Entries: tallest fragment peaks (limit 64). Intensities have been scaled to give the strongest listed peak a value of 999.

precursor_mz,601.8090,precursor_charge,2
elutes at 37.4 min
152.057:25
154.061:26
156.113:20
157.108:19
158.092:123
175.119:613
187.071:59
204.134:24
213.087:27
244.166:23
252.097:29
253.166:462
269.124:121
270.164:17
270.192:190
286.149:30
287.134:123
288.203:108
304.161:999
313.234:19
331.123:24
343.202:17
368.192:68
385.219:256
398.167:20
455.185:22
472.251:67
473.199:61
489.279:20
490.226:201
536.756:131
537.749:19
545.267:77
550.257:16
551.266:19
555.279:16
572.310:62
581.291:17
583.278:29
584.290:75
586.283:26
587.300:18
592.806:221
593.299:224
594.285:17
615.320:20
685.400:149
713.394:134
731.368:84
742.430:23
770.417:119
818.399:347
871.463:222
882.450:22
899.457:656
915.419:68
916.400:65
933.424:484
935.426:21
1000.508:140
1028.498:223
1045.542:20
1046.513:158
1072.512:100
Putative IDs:
#1 LRDSQLGEER (secure, 99%)
Theoretical neutral mass: 1201.6051 Da | Matched intensity: 85% | Protein: ATPase, AAA family (SPO2512, Q5LQH8) | Residues: 80-89 | Precursor neutral mass: 1201.603 Da
Peak identities:
y1-H2O	157.108
y1-NH3	158.092
y1	175.119
GE internal	187.071
b2-NH3	253.166
b2	270.192
y2-H2O	286.149
y2-NH3	287.134
y2	304.161
DSQ internal	331.123
b3-NH3	368.192
b3	385.219
b4	472.251
y4-NH3	473.199
y4	490.226
y9-NH3(2+)	536.756
y9(2+)	545.267
b5-NH3	583.278
y5-NH3	586.283
p-H2O(2+)	592.806
p-NH3(2+)	593.299
a6	685.400
b6	713.394
y6	731.368
b7	770.417
y7	818.399
a8	871.463
b8	899.457
y8-H2O	915.419
y8-NH3	916.400
y8	933.424
a9	1000.508
b9	1028.498

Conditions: The study covers Alteromonas macleodii and Ruegeria pomeroyi DSS-3. Recorded for this sample: strain: DSS-3; material: cells; medium: acetate. For digestion, trypsin was used. MS instrument: Orbitrap Fusion.